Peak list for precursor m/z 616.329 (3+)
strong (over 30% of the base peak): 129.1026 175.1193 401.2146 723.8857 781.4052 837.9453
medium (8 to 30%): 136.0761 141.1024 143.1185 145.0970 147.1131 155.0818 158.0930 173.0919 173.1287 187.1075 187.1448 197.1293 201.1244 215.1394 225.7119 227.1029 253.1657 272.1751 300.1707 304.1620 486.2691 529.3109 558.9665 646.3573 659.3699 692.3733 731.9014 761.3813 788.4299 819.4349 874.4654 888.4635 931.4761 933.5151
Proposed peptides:
1) ATLDEIRDAGLYKPER, 0.70
2) ATIDEIRDAGLYKPER, 0.30
The sequence fits with Ile and with Leu.
Neutral mass: 1845.965 Da
Labelled peaks (top candidate): 136.0761: imm(Y), 145.0970: a2, 155.0818: b2-H2O, 158.0930: y1-NH3, 173.0919: b2, 175.1193: y1, 187.1448: internal TL-CO, 197.1293: internal TL-H2O, 215.1394: internal TL, 227.1029: internal PE, 304.1620: y2, 401.2146: y3, 529.3109: y4, 558.9665: y14^3, 659.3699: y11^2, 692.3733: y5, 723.8857: b13^2, 781.4052: y13^2, 788.4299: y6-NH3, 837.9453: y14^2, 888.4635: y15^2, 933.5151: y8

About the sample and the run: The sample comes from Streptomyces peucetius subsp. caesius. Cleavage enzyme: trypsin. Tandem mass spectra were obtained on Q Exactive HF by means of HCD fragmentation.